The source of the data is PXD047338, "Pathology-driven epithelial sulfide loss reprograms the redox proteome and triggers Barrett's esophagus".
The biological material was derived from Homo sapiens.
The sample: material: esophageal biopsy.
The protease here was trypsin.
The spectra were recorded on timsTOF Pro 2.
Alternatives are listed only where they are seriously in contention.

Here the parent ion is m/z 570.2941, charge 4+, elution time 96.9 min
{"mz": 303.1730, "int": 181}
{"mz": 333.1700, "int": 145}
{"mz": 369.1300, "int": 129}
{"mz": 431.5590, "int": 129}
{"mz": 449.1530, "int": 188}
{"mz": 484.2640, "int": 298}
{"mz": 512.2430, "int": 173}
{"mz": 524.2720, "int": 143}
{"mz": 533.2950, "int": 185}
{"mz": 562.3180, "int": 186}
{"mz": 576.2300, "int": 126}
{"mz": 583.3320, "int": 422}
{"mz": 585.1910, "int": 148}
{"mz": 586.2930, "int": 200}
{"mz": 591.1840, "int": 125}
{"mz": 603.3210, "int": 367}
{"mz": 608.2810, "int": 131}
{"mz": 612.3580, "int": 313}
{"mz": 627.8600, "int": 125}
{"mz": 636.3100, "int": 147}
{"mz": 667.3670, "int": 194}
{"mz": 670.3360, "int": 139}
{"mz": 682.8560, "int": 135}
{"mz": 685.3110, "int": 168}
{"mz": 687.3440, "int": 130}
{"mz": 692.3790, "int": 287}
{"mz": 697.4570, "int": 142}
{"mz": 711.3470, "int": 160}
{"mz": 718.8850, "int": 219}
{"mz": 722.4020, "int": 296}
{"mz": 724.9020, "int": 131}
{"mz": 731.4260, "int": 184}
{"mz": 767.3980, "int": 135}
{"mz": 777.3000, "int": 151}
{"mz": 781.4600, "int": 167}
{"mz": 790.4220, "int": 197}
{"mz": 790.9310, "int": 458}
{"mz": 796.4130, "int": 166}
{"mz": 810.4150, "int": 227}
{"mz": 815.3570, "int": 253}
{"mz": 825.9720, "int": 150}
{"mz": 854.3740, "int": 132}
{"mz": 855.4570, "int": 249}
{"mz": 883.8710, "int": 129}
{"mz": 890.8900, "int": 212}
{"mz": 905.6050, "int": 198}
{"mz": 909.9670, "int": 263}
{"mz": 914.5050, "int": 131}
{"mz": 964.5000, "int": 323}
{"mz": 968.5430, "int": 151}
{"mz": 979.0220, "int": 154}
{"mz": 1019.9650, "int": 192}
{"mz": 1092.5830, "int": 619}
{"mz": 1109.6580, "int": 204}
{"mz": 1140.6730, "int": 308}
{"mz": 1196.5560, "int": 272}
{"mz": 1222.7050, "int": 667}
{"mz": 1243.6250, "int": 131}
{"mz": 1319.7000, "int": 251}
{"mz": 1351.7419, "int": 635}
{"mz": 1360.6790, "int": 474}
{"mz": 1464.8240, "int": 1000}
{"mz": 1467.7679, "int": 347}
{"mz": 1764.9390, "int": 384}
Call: ALEEANADLEVK[+27.9949]IRDWHLK, probability 0.35 / other, probability 0.65
Neutral mass: 2277.147 Da
Annotated peaks: 1464.8240 y11; 1222.7050 y9; 1351.7419 y10; 790.9310 b14(2+); 583.3320 y4; 1764.9390 y14; 909.9670 y15-17(2+); 790.4220 y12(2+); 667.3670 y10-18(2+); 562.3180 y8(2+); 524.2720 y17(4+)